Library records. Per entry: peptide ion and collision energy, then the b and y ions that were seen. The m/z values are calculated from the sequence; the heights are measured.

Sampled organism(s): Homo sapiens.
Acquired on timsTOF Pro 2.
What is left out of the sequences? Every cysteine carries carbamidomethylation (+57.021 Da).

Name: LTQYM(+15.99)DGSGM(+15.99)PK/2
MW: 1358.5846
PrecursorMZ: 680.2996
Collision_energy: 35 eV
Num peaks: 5
343.198 100 b3
535.254 44 y5
707.303 72 y7
854.338 56 y8
1017.402 39 y9

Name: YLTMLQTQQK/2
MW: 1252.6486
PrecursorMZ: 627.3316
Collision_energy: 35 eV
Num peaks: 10
277.155 100 b2
403.230 66 y3
504.278 46 y4
509.243 81 b4
632.336 52 y5
745.420 62 y6
876.461 36 y7
977.508 74 y8
979.492 89 b8
1107.550 20 b9

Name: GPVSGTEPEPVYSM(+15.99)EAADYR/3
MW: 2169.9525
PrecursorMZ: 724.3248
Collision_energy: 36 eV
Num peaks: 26
227.108 45 y3++
338.182 97 y2
341.182 39 b4
398.203 35 b5
436.184 43 y7++
453.209 70 y3
479.700 47 y8++
499.251 17 b6
524.246 75 y4
561.232 39 y9++
595.283 64 y5
628.294 100 b7
659.293 45 y11++
724.326 41 y6
725.346 29 b8
772.340 46 y13++
854.389 49 b9
871.361 33 y7
958.393 38 y8
959.412 41 y17++
1050.510 48 b11
1057.473 24 y19++
1121.457 32 y9
1213.573 23 b12
1220.525 29 y10
1317.578 7 y11

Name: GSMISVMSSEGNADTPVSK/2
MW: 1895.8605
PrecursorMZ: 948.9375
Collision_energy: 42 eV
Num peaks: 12
430.266 70 y4
531.314 89 y5
575.286 100 b6
646.341 26 y6
793.358 48 b8
888.442 8 y9
1017.485 77 y10
1104.517 80 y11
1180.497 69 b12
1191.549 47 y12
1322.589 50 y13
1467.609 81 b15